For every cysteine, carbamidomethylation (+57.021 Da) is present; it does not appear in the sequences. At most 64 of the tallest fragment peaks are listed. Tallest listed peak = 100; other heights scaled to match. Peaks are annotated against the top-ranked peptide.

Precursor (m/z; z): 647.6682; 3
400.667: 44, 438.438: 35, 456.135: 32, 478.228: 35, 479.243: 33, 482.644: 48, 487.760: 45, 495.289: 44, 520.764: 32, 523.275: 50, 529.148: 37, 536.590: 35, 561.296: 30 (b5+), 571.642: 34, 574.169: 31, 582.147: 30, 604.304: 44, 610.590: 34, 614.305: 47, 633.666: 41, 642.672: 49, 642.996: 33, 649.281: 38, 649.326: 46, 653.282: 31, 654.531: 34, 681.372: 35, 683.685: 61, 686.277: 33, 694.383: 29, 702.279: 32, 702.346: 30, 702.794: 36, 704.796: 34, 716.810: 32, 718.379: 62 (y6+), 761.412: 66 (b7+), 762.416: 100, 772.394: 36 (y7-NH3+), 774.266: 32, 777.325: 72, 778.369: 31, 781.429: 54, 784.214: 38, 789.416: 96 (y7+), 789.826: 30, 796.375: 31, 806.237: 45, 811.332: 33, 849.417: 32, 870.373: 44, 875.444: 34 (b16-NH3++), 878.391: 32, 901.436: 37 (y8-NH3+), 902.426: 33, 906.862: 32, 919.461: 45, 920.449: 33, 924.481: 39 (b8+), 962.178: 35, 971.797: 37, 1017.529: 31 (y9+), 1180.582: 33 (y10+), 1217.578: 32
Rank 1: VKDFATVYVEAIK(carb)DSGR
Probability: 40%

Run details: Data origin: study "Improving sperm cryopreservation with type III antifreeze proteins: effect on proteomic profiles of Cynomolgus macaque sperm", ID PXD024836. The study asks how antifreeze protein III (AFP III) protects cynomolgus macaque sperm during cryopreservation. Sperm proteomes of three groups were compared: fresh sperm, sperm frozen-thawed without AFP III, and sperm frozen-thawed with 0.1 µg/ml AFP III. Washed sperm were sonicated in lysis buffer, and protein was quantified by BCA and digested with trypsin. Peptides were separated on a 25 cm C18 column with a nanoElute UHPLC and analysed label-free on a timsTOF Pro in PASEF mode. Conditions of this sample: organism: Macaca fascicularis; material: sperm. Peptides were generated by digestion with trypsin. Instrument: timsTOF Pro.